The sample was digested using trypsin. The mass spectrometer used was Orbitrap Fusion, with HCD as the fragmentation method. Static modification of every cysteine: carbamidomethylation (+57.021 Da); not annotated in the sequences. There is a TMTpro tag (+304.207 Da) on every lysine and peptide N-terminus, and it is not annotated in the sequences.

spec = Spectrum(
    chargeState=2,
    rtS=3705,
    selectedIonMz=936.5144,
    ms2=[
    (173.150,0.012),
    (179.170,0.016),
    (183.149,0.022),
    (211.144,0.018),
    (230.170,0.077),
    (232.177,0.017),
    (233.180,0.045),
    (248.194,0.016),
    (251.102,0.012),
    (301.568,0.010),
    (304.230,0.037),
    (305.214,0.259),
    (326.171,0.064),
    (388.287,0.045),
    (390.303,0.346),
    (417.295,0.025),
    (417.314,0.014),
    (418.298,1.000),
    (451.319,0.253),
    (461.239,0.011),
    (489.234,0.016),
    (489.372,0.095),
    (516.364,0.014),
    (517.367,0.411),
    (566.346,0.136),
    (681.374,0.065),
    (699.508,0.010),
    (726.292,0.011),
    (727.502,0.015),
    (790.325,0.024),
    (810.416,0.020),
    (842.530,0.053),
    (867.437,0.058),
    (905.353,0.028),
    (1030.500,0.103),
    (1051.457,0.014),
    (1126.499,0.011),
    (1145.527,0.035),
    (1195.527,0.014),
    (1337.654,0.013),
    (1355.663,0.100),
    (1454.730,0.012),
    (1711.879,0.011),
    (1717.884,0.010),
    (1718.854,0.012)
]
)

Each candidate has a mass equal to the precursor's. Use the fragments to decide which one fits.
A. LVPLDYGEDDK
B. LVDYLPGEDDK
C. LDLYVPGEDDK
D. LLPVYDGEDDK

A = LVPLDYGEDDK.

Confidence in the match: 0.99
Explained peaks: [(183.149, "internal PL-CO"), (211.144, "internal PL"), (305.214, "tag ion"), (326.171, "internal PLD"), (390.303, "a1"), (418.298, "b1"), (451.319, "y1"), (489.234, "internal PLDY"), (489.372, "a2"), (517.367, "b2"), (566.346, "y2"), (681.374, "y3"), (699.508, "a4"), (727.502, "b4"), (810.416, "y4"), (842.530, "b5"), (867.437, "y5"), (1030.500, "y6"), (1145.527, "y7"), (1337.654, "y9-H2O"), (1355.663, "y9"), (1454.730, "y10")]